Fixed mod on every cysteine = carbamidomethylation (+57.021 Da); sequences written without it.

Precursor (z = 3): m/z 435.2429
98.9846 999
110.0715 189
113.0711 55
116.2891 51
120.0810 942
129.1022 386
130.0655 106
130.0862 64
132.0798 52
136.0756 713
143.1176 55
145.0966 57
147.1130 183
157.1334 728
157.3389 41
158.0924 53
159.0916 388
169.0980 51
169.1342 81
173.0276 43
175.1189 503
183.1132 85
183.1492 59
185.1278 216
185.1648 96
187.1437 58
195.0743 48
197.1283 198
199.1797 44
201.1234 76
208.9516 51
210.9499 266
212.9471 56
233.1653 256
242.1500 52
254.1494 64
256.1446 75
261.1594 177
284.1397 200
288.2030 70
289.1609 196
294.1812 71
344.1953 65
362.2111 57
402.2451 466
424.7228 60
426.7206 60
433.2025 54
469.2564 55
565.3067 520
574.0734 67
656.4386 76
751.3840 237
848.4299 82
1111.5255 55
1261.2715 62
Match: ALLSAPWYLNR
Reliability: confident
PTMs: none | Chemical formula: C62H94N16O15 | Theoretical neutral mass: 1302.7085 Da | Precursor error: -1.2 ppm | Matched intensity: 45% | Protein match: Beta-hexosaminidase subunit alpha (HEXA, P06865) | Position in protein: 414-424 | Neutral mass: 1302.707 Da | Residues whose order the peaks leave open: A1-L2, L3-A5
Fragment assignments:
  136.0756 imm. Y
  157.1334 a2
  158.0924 y1-NH3
  159.0916 imm. W
  169.0980 int(AP)
  175.1189 y1
  183.1132 int(LS-H2O)
  185.1278 b2
  201.1234 int(LS)
  256.1446 int(PW-CO)
  284.1397 int(PW)
  289.1609 y2
  402.2451 y3
  424.7228 y6^2
  565.3067 y4
  751.3840 y5

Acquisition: Sample species: Homo sapiens. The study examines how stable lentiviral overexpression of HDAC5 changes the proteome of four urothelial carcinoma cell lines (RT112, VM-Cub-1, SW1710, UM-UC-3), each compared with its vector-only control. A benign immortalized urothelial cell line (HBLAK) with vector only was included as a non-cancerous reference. Sample details: strain: HBLAK; material: cultured cells; genotype: empty vector control; health: benign urothelial; medium: CnT-Prime epithelial culture medium. Protein cleavage by trypsin. Note that the data were acquired on Q Exactive with HCD fragmentation.